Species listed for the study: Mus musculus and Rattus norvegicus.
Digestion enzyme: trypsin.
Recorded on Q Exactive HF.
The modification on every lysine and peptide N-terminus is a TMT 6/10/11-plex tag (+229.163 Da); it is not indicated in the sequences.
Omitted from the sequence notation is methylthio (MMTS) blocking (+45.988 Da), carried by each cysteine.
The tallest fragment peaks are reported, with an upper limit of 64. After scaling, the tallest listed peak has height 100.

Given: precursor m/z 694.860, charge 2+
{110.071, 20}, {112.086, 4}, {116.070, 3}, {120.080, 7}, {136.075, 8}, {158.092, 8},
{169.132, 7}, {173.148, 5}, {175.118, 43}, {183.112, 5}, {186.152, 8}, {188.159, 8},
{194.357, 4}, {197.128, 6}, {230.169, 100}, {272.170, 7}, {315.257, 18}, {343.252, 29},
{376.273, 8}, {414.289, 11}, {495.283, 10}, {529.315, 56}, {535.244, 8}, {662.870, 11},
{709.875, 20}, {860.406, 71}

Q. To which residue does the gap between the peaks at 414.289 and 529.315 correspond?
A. The gap equals 115.026 and corresponds to aspartate (D), which has a residue mass of 115.027.

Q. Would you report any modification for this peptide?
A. Nope.

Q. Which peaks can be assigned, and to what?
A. {"376.273": "y1 +K", "343.252": "b1 +I", "414.289": "b2 +A", "529.315": "b3 +D", "315.257": "a1", "120.080": "F immonium", "230.169": "intact tag"}

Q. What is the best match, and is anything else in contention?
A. IADFGMCK [95%]